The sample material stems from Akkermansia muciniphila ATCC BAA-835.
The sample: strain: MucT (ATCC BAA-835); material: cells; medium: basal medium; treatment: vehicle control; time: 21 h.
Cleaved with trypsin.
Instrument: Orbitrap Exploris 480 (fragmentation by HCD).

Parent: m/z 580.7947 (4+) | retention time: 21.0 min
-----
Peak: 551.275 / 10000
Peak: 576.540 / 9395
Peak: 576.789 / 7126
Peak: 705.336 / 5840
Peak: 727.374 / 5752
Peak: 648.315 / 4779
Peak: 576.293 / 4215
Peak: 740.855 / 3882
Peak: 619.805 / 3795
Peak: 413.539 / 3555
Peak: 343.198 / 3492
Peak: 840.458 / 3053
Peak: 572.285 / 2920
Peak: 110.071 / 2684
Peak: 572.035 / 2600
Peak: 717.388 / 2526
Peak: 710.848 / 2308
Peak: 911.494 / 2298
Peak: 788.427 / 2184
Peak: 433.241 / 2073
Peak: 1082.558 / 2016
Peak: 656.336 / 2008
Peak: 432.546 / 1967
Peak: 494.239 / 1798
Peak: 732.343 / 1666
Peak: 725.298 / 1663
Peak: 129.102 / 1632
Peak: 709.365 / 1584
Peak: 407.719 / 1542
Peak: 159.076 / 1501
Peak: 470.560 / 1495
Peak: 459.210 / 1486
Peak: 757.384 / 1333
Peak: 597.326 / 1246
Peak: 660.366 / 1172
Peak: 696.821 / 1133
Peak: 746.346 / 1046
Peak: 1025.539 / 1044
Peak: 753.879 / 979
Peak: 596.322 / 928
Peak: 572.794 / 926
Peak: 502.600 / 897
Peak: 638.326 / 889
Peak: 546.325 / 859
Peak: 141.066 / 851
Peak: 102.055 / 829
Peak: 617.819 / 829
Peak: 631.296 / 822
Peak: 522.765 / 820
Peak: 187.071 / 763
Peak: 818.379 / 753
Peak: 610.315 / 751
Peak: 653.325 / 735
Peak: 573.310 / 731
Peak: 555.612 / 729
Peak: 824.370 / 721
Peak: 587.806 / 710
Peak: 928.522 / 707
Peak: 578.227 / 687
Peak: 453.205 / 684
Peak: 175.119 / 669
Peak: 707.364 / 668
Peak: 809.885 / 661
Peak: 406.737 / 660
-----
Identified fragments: y1 +R at 175.119 | y5++ at 343.198 | y6++ +E at 407.719 | y8++ +TE at 522.765 | y9++ +G at 551.275 | y10++ +H at 619.805 | y10+++ at 413.539 | y11++ +G at 648.315 | y11+++ at 432.546 | y12++ +N at 705.336 | y12+++ at 470.560 | y13++ +A at 740.855 | y13+++ at 494.239 | y15+++ +AL at 555.612 | y19+++ at 707.364 | b6 at 656.336 | b7 +A at 727.374 | b8 +L at 840.458 | b9 +A at 911.494 | b10 +N at 1025.539 | b11 +G at 1082.558 | b12++ +H at 610.315 | y4-NH3 at 597.326 | y12-NH3++ at 696.821 | y13-NH3++ at 732.343 | b6-H2O at 638.326 | b7-H2O at 709.365 | a1 at 102.055 | precursor-H2O++++ at 576.293 | precursor-NH3++++ at 576.540 | int(GT-H2O) at 141.066 | int(GT) at 159.076 | int(DA) at 187.071 | Imm-H at 110.071 | precursor-NH3++++ isotope at 576.789
Best match: EAARLDALANGHGTEEAPRWR
Confidence: firm
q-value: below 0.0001
From protein: oligopeptidase A (Amuc_2167, B2UPU6)
Measured neutral mass: 2319.150 Da
Residues the ladder does not order: E1-A2, A3-D6, T14-E15, A17-W20